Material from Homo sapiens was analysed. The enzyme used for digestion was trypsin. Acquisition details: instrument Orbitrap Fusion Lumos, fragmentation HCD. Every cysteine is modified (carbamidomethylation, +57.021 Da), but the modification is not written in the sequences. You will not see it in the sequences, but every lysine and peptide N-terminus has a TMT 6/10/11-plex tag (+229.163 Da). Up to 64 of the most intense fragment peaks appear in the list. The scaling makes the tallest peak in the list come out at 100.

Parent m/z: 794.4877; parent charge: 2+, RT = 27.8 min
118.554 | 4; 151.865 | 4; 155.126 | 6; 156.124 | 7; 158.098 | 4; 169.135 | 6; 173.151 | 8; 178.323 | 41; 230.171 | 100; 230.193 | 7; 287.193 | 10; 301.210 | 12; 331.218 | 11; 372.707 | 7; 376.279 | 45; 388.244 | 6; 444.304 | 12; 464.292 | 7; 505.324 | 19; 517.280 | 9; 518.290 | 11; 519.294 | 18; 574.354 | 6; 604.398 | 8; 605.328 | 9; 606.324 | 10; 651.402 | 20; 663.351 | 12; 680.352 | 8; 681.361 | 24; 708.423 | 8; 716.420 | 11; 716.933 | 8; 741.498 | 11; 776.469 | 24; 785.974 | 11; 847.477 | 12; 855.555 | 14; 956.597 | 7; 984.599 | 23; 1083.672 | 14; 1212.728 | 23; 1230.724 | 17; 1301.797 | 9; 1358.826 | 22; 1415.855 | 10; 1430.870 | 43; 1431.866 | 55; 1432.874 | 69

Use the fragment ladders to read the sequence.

From precursor m/z 794.4877 and charge 2+, the neutral mass comes to 1586.961 Da.

The y ladder begins at 19.018 (water plus a proton) and is read from the C-terminus:
y1 376.279: +357.261 = K(+229.16)
y2 505.324: +129.045 = E
y3 604.398: +99.074 = V
y5 847.477: +243.079 = a gap that fits D + Q, or E + N (order open)
y7 1301.797: +454.320 = a gap that fits K(+229.16) + P (order open)
Interval from the last y ion to the full peptide (MH+): 286.17 = G with the terminal +229.16

b ions, from the N-terminus, starting at a proton (1.007):
b1 287.193: +286.186 = G with the terminal +229.16
b? 855.555: +568.362 = a gap of unknown composition
b? 984.599: +129.044 = E
b? 1083.672: +99.073 = V
The last b ion falls 486.29 short of MH+ minus water, which corresponds to a gap that fits E + K(+229.16) (order open)

Between the cleavages of b 855.555 and y 847.477, by the precursor mass: 114.06 = N

Combined: G[454.320]NEVEK. These steps give only the mass of each gap.

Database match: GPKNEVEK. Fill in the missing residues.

PK[TMT6plex] weighs 454.311, for the gap of 454.320.
The peptide's calculated mass is 1586.960 Da.

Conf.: 99%
Peak assignments: 230.171 = whole tag, 287.193 = b1+, 376.279 = y1+, 505.324 = y2+, 604.398 = y3+, 651.402 = y7++, 847.477 = y5+, 855.555 = b4+, 956.597 = a5+, 984.599 = b5+, 1083.672 = b6+, 1301.797 = y7+